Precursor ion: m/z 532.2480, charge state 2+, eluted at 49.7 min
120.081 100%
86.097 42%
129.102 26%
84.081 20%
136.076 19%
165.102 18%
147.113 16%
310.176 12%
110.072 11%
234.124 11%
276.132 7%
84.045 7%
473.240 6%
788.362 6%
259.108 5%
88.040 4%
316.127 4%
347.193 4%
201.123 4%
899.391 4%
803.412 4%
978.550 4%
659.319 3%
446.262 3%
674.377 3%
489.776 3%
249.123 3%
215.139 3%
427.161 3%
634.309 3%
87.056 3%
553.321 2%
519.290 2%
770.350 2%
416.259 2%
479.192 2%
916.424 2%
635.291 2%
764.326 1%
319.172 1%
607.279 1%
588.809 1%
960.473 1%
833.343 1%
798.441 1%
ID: FQEWYYK
Posterior probability: 0.99
Mods: none | Elemental formula: C54H66N10O13 | Share of listed intensity explained: 63% | Cleavages seen: 6 of 6 | Source protein: Zinc finger MYM-type protein 2 (Zmym2, Q9CU65) | Location: 757-763 | Organism: Mus musculus | Measured neutral mass: 1062.481 Da
Labelled peaks: y1 147.113, y2 310.176, y3 473.240, y4 659.319, y5 788.362, y6 916.424, b2 276.132, y1-H2O 129.102, y5-H2O 770.350, y6-NH3 899.391, b2-NH3 259.108, int EW 316.127, int EWY 479.192, immonium E-H2O 84.045, immonium K-NH3 84.081, immonium F 120.081, immonium Y 136.076
Likely co-fragmented peptide: NFEDIVAEK/2 at m/z 532.77, with y3 347.193, y4 446.262, y6 674.377, y7 803.412

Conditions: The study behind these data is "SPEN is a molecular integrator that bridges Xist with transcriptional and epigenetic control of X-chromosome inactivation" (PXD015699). The sample analysed here came from Mus musculus. Conditions of this sample: material: nuclear extract; extract: GFP-trap immunoprecipitate. The enzyme used for digestion was trypsin. Mass spectrometer: Q Exactive HF-X. Fragmentation method: HCD.